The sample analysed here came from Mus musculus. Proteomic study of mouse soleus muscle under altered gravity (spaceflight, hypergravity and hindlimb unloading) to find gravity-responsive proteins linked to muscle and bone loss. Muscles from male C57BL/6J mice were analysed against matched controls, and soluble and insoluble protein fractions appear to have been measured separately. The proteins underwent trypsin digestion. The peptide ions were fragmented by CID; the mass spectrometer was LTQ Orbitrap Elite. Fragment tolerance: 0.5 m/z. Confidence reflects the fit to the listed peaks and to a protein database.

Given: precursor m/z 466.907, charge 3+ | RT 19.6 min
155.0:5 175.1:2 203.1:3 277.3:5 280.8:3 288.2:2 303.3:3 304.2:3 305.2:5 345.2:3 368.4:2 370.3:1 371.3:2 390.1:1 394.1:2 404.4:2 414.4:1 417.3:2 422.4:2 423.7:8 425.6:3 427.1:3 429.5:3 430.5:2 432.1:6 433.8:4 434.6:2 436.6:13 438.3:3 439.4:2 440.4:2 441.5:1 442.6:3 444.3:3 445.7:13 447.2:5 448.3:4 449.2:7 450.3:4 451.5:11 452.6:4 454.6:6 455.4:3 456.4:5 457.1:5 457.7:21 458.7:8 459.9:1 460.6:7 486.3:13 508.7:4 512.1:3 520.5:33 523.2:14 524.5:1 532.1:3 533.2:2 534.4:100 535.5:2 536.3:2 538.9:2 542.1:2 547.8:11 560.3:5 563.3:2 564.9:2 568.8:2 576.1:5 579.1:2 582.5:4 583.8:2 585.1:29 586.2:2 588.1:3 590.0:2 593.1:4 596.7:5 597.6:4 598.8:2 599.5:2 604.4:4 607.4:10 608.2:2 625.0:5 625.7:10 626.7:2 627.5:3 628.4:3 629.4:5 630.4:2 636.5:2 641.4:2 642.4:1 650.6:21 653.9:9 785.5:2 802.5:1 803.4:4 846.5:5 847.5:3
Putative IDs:
* VMKH(cam)PTDLDASK (prob. 0.65)
* VMK(cam)HPTDLDASK (prob. 0.15)
Localization is not certain.
Peaks accounted for (first sequence): 305.2 (y3), 520.5 (y9^2), 547.8 (b9^2), 585.1 (y10^2), 650.6 (y11^2), 846.5 (y8), 847.5 (y8+i)